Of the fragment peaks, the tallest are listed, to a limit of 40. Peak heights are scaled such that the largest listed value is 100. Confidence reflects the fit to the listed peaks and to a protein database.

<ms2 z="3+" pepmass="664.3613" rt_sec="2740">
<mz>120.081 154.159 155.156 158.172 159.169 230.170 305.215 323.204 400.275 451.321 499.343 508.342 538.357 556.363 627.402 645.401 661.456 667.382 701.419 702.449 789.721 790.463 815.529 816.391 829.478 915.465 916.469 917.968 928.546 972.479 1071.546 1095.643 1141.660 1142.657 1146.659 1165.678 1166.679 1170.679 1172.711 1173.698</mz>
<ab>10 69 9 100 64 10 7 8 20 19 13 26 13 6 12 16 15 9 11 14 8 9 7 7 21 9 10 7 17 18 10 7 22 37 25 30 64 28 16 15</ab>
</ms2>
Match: [TMTpro]-TYSC[Carbamidomethyl]VGVFQHGK[TMTpro]
Chance of being right: 0.99
Precursor mass error: +1.5 ppm
Explained intensity: 17%
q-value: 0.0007
Measured neutral mass: 1990.062 Da
Cleavage: one end was not made by the enzyme
Residues the ladder does not order: T1-C4, F8-Q9
Assigned peaks: 508.342 y2, 451.321 y1, 972.479 b6, 645.401 y3, 916.469 b5 isotope, 120.081 immonium F, 1071.546 b7, 915.465 b5, 323.204 y3²⁺, 816.391 b4, 305.215 whole tag

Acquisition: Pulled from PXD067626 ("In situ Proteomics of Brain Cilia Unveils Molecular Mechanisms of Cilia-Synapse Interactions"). The sample originates from Mus musculus. The sample: extract: streptavidin-enriched biotinylated proteins; fraction: fraction 9. For digestion, trypsin was used. The fragments were produced by HCD.